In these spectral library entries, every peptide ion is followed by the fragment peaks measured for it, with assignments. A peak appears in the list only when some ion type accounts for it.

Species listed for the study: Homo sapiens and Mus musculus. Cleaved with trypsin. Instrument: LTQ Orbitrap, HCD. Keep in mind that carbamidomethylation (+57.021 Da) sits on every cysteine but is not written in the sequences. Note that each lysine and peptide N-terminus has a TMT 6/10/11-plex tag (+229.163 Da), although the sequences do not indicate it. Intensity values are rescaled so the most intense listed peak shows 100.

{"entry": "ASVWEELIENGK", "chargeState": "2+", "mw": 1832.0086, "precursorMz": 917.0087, "ms2": [[159.091, 5, "immonium W"], [230.170, 100, "whole tag"], [273.212, 10, "a1"], [301.207, 14, "b1"], [360.244, 6, "a2"], [376.276, 31, "y1"], [388.239, 23, "b2"], [433.297, 9, "y2"], [459.313, 12, "a3"], [487.307, 19, "b3"], [547.340, 10, "y3"], [645.391, 4, "a4"], [673.386, 7, "b4"], [676.382, 8, "y4"], [789.466, 6, "y5"], [802.429, 10, "b5"], [931.471, 16, "b6"], [932.474, 17, "b6 isotope"], [1044.555, 7, "b7"]]}
ID confidence: 0.99

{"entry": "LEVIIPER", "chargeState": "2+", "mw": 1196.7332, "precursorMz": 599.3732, "ms2": [[112.087, 4, "immonium R-NH3"], [158.092, 8, "y1-NH3"], [175.119, 93, "y1"], [199.107, 8, "int PE-CO"], [227.102, 17, "int PE"], [229.118, 5, "int EV"], [230.170, 70, "whole tag"], [287.135, 6, "y2-NH3"], [315.259, 20, "a1"], [342.202, 8, "int EVI"], [343.254, 21, "b1"], [384.187, 50, "y3-NH3"], [401.214, 30, "y3"], [444.302, 9, "a2"], [472.296, 55, "b2"], [497.271, 5, "y4-NH3"], [514.298, 9, "y4"], [543.370, 12, "a3"], [571.365, 87, "b3"], [627.381, 14, "y5"], [656.454, 9, "a4"], [684.448, 100, "b4"], [726.449, 30, "y6"], [769.537, 5, "a5"], [797.532, 42, "b5"], [837.481, 4, "y7-H2O"], [855.491, 33, "y7"], [1023.622, 6, "b7"]]}
ID confidence: 0.99

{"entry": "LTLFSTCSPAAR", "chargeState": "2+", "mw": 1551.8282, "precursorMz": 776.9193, "ms2": [[120.081, 12, "immonium F"], [158.092, 10, "y1-NH3"], [175.119, 41, "y1"], [229.129, 7, "y2-NH3"], [230.170, 100, "whole tag"], [240.134, 14, "int PAA"], [315.260, 18, "a1"], [343.255, 21, "b1"], [397.219, 16, "y4-NH3"], [414.246, 13, "y4"], [426.292, 7, "b2-H2O"], [444.303, 21, "b2"], [557.388, 17, "b3"], [704.455, 11, "b4"], [791.485, 7, "b5"], [849.386, 9, "y8"], [996.455, 8, "y9"], [1109.536, 6, "y10"], [1210.585, 9, "y11"]]}
ID confidence: 0.99

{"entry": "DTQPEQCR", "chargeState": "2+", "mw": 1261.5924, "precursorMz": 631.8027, "ms2": [[112.087, 7, "immonium R-NH3"], [133.043, 7, "immonium C(cam)"], [158.092, 18, "y1-NH3"], [175.119, 43, "y1"], [199.107, 10, "int PE-CO"], [227.102, 20, "int PE"], [230.113, 6, "int TQ"], [230.170, 26, "whole tag"], [289.096, 4, "int QC"], [318.122, 20, "y2-NH3"], [335.149, 9, "y2"], [345.197, 40, "b1"], [355.160, 29, "int QPE"], [418.250, 15, "a2"], [428.234, 6, "b2-H2O"], [446.181, 11, "y3-NH3"], [446.245, 32, "b2"], [463.207, 32, "y3"], [515.191, 8, "int PEQC"], [546.308, 30, "a3"], [556.292, 10, "b3-H2O"], [574.303, 100, "b3"], [622.796, 7, "precursor-H2O++"], [623.289, 5, "precursor-NH3++"], [671.355, 7, "b4"], [672.275, 37, "y5-NH3"], [689.301, 49, "y5"], [772.402, 16, "a5"], [800.334, 8, "y6-NH3"], [800.397, 34, "b5"], [817.359, 9, "y6"], [900.461, 6, "a6"], [918.407, 87, "y7"], [928.455, 11, "b6"]]}
ID confidence: 0.99